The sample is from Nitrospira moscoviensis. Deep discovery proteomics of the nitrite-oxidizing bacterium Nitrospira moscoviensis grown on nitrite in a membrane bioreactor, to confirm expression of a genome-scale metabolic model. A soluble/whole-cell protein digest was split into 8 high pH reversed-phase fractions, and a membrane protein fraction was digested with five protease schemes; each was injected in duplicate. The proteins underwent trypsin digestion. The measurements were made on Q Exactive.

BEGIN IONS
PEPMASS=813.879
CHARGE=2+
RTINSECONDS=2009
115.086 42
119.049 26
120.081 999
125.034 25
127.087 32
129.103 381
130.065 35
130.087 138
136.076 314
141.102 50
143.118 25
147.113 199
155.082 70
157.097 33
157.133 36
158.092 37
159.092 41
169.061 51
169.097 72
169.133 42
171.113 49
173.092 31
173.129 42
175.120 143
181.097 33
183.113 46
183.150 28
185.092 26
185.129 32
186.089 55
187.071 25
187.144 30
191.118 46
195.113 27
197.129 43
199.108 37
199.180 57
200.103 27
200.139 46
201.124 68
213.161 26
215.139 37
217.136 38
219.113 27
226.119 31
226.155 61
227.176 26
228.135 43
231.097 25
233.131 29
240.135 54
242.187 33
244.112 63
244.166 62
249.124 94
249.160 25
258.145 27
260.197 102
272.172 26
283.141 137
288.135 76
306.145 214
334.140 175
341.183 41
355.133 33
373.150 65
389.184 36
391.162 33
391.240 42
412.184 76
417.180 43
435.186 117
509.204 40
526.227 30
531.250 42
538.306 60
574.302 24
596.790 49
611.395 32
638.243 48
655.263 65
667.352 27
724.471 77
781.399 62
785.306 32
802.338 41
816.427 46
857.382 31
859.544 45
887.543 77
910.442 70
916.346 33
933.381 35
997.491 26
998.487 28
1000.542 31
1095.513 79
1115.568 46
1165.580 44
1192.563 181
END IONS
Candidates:
#1 (fo)-TGFTPGQENEFMIK (0.90)
Modifications: formylation on the N-terminus | Elemental formula: C72H107N17O24S | Monoisotopic mass: 1625.7396 Da | Cleavages seen: 11 of 13 | Measured neutral mass: 1625.743 Da | Order taken from the database: T1-G2, G6-Q7
Fragment assignments: 120.081 [imm F] | 129.103 [y1-H2O] | 130.087 [y1-NH3] | 147.113 [y1] | 169.061 [b2-H2O] | 187.071 [b2] | 242.187 [y2-H2O] | 260.197 [y2] | 283.141 [internal PGQ] | 306.145 [a3] | 334.140 [b3] | 373.150 [internal NEF-H2O] | 391.162 [internal NEF] | 391.240 [y3] | 412.184 [internal PGQE] | 417.180 [b4-H2O] | 435.186 [b4] | 526.227 [internal PGQEN] | 538.306 [y4] | 596.790 [y10(2+)] | 667.352 [y5] | 781.399 [y6] | 910.442 [y7] | 1095.513 [y9] | 1192.563 [y10]